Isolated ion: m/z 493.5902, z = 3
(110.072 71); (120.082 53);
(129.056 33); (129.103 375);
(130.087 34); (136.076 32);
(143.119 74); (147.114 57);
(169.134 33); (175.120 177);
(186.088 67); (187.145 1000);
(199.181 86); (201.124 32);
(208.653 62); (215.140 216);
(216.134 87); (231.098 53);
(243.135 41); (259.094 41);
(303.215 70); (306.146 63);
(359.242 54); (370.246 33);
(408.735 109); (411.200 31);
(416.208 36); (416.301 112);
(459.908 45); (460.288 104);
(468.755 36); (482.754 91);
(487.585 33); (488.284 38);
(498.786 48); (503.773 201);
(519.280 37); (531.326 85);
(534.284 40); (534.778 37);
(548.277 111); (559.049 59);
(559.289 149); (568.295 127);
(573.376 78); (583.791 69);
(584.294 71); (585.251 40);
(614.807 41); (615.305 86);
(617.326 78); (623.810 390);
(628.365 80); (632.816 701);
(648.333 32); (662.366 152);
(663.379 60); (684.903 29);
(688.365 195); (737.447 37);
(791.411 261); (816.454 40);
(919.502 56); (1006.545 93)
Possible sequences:
1. TLEESKEMDIKR (prob. 99%)
Mods: none
Formula: C61H107N17O23S
Mass error: +2.8 ppm
Share of listed intensity explained: 60%
Protein: E3 ubiquitin-protein ligase HUWE1 (HUWE1, Q7Z6Z7)
Residues: 1703-1714
Order not fixed by the main ion series: none
Fragment annotation:
y1 175.120
y2 303.215
y3 416.301
y3++ 208.653
y4 531.326
y5 662.366
y6 791.411
y7 919.502
y8 1006.545
y8++ 503.773
y9++ 568.295
y10++ 632.816
y11+++ 459.908
b2 215.140
y9-H2O++ 559.289
y10-H2O++ 623.810
a2 187.145
parent-H2O+++ 487.585
int SK 216.134
int EE-CO 231.098
int LE 243.135
int EE 259.094

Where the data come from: The sample material stems from Homo sapiens. Digestion enzyme: trypsin. Peptides were fragmented with HCD.